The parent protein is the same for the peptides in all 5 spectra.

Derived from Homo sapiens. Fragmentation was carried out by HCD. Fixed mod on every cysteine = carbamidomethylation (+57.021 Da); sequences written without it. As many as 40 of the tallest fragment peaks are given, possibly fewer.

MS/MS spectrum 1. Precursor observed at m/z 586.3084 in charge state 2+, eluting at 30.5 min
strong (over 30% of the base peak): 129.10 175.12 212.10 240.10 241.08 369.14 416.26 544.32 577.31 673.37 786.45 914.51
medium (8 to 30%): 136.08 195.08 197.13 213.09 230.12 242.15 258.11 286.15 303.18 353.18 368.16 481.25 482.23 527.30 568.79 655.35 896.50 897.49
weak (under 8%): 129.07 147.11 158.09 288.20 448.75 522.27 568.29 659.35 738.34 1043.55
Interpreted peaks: 175.12 y1+ | 303.18 y2+ | 416.26 y3+ | 544.32 y4+ | 673.37 y5+ | 786.45 y6+ | 914.51 y7+ | 1043.55 y8+ | 258.11 b2+ | 158.09 y1-NH3+ | 286.15 y2-NH3+ | 527.30 y4-NH3+ | 655.35 y5-H2O+ | 896.50 y7-H2O+ | 897.49 y7-NH3+ | 448.75 y7-H2O++ | 240.10 b2-H2O+ | 241.08 b2-NH3+ | 368.16 b3-H2O+ | 369.14 b3-NH3+ | 481.25 b4-H2O+ | 482.23 b4-NH3+ | 738.34 b6-H2O+ | 230.12 a2+ | 577.31 parent-H2O++ | 242.15 internal QL
Match: QEQLEQLQR
Posterior probability: 0.99
Other possibilities: n/a

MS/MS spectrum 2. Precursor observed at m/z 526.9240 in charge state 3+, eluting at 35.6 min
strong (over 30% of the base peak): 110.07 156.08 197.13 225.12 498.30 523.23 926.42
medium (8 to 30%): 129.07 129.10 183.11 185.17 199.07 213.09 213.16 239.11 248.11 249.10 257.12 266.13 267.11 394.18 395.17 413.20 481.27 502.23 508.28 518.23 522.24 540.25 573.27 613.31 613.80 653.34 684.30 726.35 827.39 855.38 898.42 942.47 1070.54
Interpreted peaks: 156.08 y1+ | 540.25 y4+ | 653.34 y5+ | 225.12 b2+ | 726.35 b6+ | 855.38 b7+ | 926.42 b8+ | 266.13 y2-H2O+ | 267.11 y2-NH3+ | 394.18 y3-H2O+ | 395.17 y3-NH3+ | 522.24 y4-H2O+ | 523.23 y4-NH3+ | 197.13 a2+ | 827.39 a7+ | 898.42 a8+ | 257.12 internal QQ | 502.23 internal ESER | 110.07 H immonium
Match: (-17.03)-QLESEREALQQQH
Posterior probability: 0.99
Other possibilities: n/a

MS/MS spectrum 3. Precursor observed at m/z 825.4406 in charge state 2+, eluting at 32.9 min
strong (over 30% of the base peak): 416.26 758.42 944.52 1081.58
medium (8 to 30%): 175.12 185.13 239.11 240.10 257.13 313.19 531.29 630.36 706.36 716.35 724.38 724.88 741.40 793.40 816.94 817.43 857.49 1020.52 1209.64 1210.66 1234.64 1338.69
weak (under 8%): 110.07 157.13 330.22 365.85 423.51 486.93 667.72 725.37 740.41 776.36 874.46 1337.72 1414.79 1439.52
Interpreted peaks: 175.12 y1+ | 416.26 y3+ | 531.29 y4+ | 630.36 y5+ | 758.42 y6+ | 857.49 y7+ | 944.52 y8+ | 1081.58 y9+ | 1209.64 y10+ | 185.13 b2+ | 313.19 b3+ | 706.36 b6+ | 793.40 b7+ | 1020.52 b9+ | 740.41 y6-H2O+ | 741.40 y6-NH3+ | 724.38 y12-H2O++ | 874.46 b8-H2O+ | 157.13 a2+ | 816.94 parent-NH3++ | 257.13 internal QQ | 110.07 H immonium
Match: ALQQQHSVQVDQLR
Posterior probability: 0.99
Other possibilities: n/a

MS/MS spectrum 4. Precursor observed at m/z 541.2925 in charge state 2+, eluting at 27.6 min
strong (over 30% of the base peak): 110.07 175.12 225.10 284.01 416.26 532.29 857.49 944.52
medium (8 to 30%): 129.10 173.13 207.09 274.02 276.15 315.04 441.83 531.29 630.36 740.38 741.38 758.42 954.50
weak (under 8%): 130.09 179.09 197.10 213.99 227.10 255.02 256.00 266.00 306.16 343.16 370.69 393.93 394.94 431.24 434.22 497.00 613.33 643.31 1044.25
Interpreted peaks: 175.12 y1+ | 416.26 y3+ | 531.29 y4+ | 630.36 y5+ | 758.42 y6+ | 857.49 y7+ | 944.52 y8+ | 225.10 b2+ | 613.33 y5-NH3+ | 207.09 b2-H2O+ | 306.16 b3-H2O+ | 434.22 b4-H2O+ | 197.10 a2+ | 532.29 parent-H2O++ | 343.16 internal QVD | 110.07 H immonium
Match: HSVQVDQLR
Posterior probability: 0.99
Other possibilities: n/a

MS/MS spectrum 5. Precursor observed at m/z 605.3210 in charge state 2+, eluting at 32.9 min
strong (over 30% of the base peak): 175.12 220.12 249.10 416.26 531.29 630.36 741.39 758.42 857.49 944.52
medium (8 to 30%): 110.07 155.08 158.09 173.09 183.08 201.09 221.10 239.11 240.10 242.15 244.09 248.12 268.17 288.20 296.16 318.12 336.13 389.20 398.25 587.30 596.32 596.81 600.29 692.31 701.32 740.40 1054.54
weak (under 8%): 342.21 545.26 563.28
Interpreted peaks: 175.12 y1+ | 288.20 y2+ | 416.26 y3+ | 531.29 y4+ | 630.36 y5+ | 758.42 y6+ | 857.49 y7+ | 944.52 y8+ | 158.09 y1-NH3+ | 398.25 y3-H2O+ | 740.40 y6-H2O+ | 741.39 y6-NH3+ | 248.12 b2-H2O+ | 249.10 b2-NH3+ | 336.13 b3-NH3+ | 596.32 parent-H2O++ | 596.81 parent-NH3++ | 242.15 internal QL | 244.09 internal DQ | 110.07 H immonium
Match: QHSVQVDQLR
Posterior probability: 0.99
Other possibilities: n/a

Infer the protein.
NF-kappa-B essential modulator (IKBKG, Q9Y6K9).

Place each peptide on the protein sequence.
QLESEREALQQQH (183-195), ALQQQHSVQVDQLR (190-203), QHSVQVDQLR (194-203), HSVQVDQLR (195-203), QEQLEQLQR (330-338).

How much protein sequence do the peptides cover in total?
Sequence coverage is 7% (30 of 419 residues).